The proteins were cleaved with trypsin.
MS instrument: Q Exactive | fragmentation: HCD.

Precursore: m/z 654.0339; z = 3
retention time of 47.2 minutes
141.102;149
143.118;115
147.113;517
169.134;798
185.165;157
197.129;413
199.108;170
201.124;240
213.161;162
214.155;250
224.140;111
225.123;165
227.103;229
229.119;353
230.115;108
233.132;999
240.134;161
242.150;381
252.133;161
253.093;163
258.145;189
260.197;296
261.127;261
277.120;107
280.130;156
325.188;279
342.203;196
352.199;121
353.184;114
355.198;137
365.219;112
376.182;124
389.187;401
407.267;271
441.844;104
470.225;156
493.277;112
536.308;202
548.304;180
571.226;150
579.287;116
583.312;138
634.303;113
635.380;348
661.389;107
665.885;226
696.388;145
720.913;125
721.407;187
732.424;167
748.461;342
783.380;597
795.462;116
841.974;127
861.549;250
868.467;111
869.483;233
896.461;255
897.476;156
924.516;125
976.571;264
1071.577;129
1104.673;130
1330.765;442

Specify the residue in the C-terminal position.
Lysine, K.

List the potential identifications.
M(+15.99)LQIQPEKDIIVEFIK
Confidence: near certain

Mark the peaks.
* 147.11 = y1
* 260.20 = y2
* 407.27 = y3
* 536.31 = y4
* 635.38 = y5
* 748.46 = y6
* 861.55 = y7
* 976.57 = y8
* 1104.67 = y9
* 1330.77 = y11
* 665.89 = y11++
* 261.13 = b2
* 389.19 = b3
* 720.91 = y12-H2O++
* 721.41 = y12-NH3++
* 841.97 = y14-NH3++
* 197.13 = b2-CH4SO
* 325.19 = b3-CH4SO
* 233.13 = a2
* 342.20 = internal DII
* 355.20 = internal PEK
* 470.23 = internal PEKD
* 583.31 = internal PEKDI

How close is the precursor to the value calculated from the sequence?
The mass error is +2.4 ppm, as the calculated m/z is 654.0323.